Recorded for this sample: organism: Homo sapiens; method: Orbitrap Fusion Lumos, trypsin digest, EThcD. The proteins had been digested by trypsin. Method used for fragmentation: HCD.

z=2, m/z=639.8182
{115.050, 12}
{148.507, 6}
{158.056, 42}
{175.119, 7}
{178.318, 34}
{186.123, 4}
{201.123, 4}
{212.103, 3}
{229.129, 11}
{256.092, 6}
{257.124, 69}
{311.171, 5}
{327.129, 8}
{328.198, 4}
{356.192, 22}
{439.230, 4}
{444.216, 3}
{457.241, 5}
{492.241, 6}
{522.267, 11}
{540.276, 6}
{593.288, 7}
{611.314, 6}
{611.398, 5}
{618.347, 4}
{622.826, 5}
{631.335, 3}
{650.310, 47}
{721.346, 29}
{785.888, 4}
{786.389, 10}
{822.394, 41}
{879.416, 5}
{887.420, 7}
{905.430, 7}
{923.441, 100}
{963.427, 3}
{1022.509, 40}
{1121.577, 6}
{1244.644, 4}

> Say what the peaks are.
175.12 [y1+ +R] | 492.24 [y4+ +TSE] | 593.29 [y5+ +T] | 650.31 [y6+ +G] | 721.35 [y7+ +A] | 822.39 [y8+ +T] | 923.44 [y9+ +T] | 1022.51 [y10+ +V] | 1121.58 [y11+ +V] | 158.06 [b1+ +(carb)-N] | 257.12 [b2+ +V] | 356.19 [b3+ +V] | 457.24 [b4+ +T] | 905.43 [y9-H2O+] | 439.23 [b4-H2O+] | 540.28 [b5-H2O+] | 611.31 [b6-H2O+] | 229.13 [a2+] | 328.20 [a3+] | 201.12 [internal-VT]

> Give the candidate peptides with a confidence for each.
(carb)-NVVTTAGTTSER (90%)